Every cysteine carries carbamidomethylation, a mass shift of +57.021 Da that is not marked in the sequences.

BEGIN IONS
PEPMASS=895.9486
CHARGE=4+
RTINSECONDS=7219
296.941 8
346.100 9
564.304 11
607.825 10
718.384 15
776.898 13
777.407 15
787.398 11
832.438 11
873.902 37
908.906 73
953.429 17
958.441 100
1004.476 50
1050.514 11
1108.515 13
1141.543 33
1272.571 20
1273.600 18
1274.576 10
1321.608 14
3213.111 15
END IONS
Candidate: LPVKPVIGGSSSEDDAIVADASSLMHGDNPGLEFR (prob. 90%)
Chemical formula: C154H246N42O54S
Calculated monoisotopic mass: 3579.7515 Da
Precursor error: +3.8 ppm
Matched intensity: 69%
Cleavages seen: 11 of 34
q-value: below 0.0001
Protein match: Adhesion G protein-coupled receptor L2 (Adgrl2, Q8JZZ7)
Species: Mus musculus
Residues whose order the peaks leave open: L1-S11, S12-D15, A19-L24, G27-D28, P30-G31, L32-R35
What each peak is:
| m/z | ion |
|---|---|
| 958.441 | y18++ |
| 908.906 | y17++ |
| 1004.476 | y9 |
| 1141.543 | y10 |
| 1272.571 | y11 |
| 1273.600 | y24++ |
| 718.384 | y6 |
| 776.898 | b16++ |
| 564.304 | y4 |
| 1050.514 | y20++ |
| 832.438 | y7 |

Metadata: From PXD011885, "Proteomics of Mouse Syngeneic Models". The sample comes from Mus musculus. Recorded for this sample: strain: LLCsr; tumor type: lung cancer; extract: membrane-enriched fraction. Digestion: trypsin. Acquisition: HCD on Q Exactive.